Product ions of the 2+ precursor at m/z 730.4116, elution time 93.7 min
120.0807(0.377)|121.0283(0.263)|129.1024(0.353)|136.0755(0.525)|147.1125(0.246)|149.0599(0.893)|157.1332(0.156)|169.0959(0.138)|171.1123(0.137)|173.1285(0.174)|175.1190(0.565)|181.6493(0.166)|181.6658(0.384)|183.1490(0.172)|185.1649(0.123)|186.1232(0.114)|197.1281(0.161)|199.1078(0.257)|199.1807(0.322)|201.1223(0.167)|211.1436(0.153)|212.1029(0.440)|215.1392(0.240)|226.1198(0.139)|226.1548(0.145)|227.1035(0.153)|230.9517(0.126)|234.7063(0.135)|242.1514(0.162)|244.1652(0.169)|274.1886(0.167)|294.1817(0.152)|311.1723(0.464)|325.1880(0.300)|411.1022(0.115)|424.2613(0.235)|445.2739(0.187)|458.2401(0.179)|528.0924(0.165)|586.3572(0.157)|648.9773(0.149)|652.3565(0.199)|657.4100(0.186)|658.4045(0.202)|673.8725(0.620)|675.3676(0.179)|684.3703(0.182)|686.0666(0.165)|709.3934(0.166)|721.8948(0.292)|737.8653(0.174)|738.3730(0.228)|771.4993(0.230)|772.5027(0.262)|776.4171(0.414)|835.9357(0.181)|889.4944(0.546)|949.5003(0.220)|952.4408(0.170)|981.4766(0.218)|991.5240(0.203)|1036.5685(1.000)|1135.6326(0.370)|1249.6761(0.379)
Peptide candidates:
- IPNVFLTTEGLQK (prob. 0.99)
Formula: C67H110N16O20
Theoretical neutral mass: 1458.8082 Da
Share of listed intensity explained: 39%
Cleavages seen: 9 of 12
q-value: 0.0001
From protein: Uncharacterized ABC transporter permease Rv0072 (Rv0072, P9WG17)
Position in protein: 171-183
Species: Mycobacterium tuberculosis
Measured neutral mass: 1458.809 Da
Order not shown by the fragments: T8-E9, G10-Q12
What each peak is: 120.08 Imm-F | 129.10 y1-H2O | 147.11 y1 | 183.15 a2 | 211.14 b2 | 311.17 internal PNV | 325.19 b3 | 424.26 b4 | 445.27 y4 | 458.24 internal PNVF | 673.87 y12²⁺ | 675.37 y6 | 721.89 parent-NH3²⁺ | 776.42 y7 | 889.49 y8 | 1036.57 y9 | 1135.63 y10 | 1249.68 y11

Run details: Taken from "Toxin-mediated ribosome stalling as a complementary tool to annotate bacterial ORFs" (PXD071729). The sample was sourced from Mycobacterium tuberculosis H37Rv. The proteins were cleaved with trypsin. Instrument of acquisition: Orbitrap Eclipse.